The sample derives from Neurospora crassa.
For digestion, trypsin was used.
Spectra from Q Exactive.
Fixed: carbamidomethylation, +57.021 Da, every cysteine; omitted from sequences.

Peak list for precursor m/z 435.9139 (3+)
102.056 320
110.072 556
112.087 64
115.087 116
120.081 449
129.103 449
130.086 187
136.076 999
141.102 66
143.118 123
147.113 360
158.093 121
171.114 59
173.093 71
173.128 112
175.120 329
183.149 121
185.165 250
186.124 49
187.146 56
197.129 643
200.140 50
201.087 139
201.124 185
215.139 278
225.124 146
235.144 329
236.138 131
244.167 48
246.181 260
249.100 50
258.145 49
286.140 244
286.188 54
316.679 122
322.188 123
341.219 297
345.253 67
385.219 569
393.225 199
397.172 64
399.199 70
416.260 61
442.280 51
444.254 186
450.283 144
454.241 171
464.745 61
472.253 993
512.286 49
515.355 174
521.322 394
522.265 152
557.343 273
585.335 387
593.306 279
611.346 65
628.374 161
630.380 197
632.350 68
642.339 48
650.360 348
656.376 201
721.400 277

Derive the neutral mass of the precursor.
In daltons, 1304.720, from (m/z − 1.00728) × 3.

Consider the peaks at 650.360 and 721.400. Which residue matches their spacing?
The residue mass of alanine (A) is 71.037, which matches the gap of 71.040.

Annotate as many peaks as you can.
102.056 [immonium E], 112.087 [immonium R-NH3], 120.081 [immonium F], 129.103 [y1-H2O], 130.086 [y1-NH3], 147.113 [y1], 286.188 [y2-NH3], 316.679 [y5-H2O 2+], 385.219 [b3], 444.254 [a4], 450.283 [y3], 454.241 [b4-H2O], 472.253 [b4], 521.322 [y4], 557.343 [a5], 585.335 [b5], 628.374 [a6], 632.350 [y5-H2O], 650.360 [y5], 656.376 [b6], 721.400 [y6]

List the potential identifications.
- RLDSIAEAFRK (prob. 0.99)

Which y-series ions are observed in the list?
y1, y3, y4, y5 and y6.

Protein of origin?
Cullin binding protein CanA (NCU08875, V5IKW9), residues 1245 to 1255.

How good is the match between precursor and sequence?
With a calculated m/z of 435.9140, the error comes to -0.2 ppm.